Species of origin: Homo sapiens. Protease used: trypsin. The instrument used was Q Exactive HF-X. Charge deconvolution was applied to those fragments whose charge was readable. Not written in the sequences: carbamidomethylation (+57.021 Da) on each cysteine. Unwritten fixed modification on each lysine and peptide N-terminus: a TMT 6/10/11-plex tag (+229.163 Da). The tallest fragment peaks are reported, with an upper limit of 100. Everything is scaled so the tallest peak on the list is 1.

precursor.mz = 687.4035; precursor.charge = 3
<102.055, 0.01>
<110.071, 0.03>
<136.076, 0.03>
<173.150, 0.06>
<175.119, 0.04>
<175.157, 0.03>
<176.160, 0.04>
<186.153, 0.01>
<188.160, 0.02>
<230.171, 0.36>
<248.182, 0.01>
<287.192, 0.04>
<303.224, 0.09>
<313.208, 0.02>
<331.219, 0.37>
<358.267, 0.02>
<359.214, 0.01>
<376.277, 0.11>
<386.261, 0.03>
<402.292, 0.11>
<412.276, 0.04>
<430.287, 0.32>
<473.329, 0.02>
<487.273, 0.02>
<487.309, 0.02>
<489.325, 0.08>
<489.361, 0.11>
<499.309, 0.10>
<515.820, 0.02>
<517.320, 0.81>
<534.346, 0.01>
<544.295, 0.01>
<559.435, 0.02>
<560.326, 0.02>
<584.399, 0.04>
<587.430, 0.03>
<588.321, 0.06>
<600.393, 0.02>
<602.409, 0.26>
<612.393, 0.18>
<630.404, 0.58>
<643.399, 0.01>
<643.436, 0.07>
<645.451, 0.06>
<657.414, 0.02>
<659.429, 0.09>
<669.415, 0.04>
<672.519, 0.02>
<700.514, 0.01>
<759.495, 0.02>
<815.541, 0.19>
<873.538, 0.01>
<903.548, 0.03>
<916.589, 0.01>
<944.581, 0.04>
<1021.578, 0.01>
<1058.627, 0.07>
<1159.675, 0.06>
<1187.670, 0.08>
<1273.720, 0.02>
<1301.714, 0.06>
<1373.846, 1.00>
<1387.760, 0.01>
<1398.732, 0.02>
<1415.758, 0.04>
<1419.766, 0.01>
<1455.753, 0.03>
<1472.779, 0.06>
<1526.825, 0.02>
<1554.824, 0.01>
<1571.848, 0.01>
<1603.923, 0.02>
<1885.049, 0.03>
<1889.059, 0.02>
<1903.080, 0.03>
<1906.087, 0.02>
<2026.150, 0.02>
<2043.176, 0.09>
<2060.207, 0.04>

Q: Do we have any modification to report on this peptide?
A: None.

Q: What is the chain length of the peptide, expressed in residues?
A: Peptide length = 12 residues.

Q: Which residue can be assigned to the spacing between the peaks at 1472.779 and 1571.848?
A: Difference 99.069, in line with valine (V) (residue mass 99.068).

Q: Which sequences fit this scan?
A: KIDENENNGVLK, 99%

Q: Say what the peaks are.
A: imm E (102.055); tag ion (230.171); y1-H2O (358.267); y1 (376.277); y2 (489.361); a1 (559.435); b1 (587.430); y4 (645.451); a2 (672.519); b2 (700.514); y5 (759.495); b3 (815.541); y6 (873.538); a4 (916.589); b4 (944.581); b5 (1058.627); a6 (1159.675); b6 (1187.670); a7 (1273.720); b7 (1301.714); a8 (1387.760); b8-NH3 (1398.732); b8 (1415.758); b9-NH3 (1455.753); b9 (1472.779); b10-NH3 (1554.824); b10 (1571.848); precursor (2060.207)